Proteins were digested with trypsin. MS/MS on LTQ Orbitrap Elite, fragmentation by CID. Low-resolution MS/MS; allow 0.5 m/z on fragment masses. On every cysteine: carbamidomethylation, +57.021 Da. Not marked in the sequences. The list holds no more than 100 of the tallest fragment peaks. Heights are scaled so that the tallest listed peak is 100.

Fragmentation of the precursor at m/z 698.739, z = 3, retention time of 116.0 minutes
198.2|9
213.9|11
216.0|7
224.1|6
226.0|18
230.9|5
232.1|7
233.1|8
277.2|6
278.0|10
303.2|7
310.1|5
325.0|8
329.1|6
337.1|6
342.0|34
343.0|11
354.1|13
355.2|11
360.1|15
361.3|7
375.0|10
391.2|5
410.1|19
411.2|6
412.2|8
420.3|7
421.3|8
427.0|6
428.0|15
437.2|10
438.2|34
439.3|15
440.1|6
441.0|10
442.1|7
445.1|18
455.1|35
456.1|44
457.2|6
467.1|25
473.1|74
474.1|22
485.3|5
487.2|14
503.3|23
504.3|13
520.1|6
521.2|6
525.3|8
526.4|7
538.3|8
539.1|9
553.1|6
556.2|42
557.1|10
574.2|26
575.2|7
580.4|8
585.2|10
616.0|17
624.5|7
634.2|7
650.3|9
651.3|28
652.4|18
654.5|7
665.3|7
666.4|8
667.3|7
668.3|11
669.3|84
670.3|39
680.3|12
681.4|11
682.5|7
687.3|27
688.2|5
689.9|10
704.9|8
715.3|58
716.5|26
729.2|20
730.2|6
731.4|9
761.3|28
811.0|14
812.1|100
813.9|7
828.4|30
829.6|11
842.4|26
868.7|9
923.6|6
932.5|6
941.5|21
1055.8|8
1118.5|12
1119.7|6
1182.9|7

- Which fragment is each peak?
  * 303.2 = y(2)+ +RK
* 503.3 = y(4)+ +TV
* 715.3 = y(6)+ +PD
* 828.4 = y(7)+ +L
* 941.5 = y(8)+ +I
* 232.1 = b(3)+ +SGS
* 360.1 = b(4)+ +Q
* 473.1 = b(5)+ +L
* 574.2 = b(6)+ +T
* 687.3 = b(7)+ +I
* 485.3 = y(4)-H2O+
* 342.0 = b(4)-H2O+
* 455.1 = b(5)-H2O+
* 456.1 = b(5)-NH3+
* 556.2 = b(6)-H2O+
* 669.3 = b(7)-H2O+
* 445.1 = a(5)+
* 457.2 = b(5)-NH3+ isotope
* 474.1 = b(5)+ isotope
* 557.1 = b(6)-H2O+ isotope
* 575.2 = b(6)+ isotope
* 670.3 = b(7)-H2O+ isotope
* 688.2 = b(7)+ isotope
* 716.5 = y(6)+ isotope
* 829.6 = y(7)+ isotope

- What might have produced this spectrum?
  SGSQLTIPQQLILPDTVRK
Estimated confidence: very strong, 99%

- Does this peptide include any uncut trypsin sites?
  Missed cleavage count: 1; located after R18.

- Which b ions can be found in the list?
  b3, b4, b5, b6 and b7.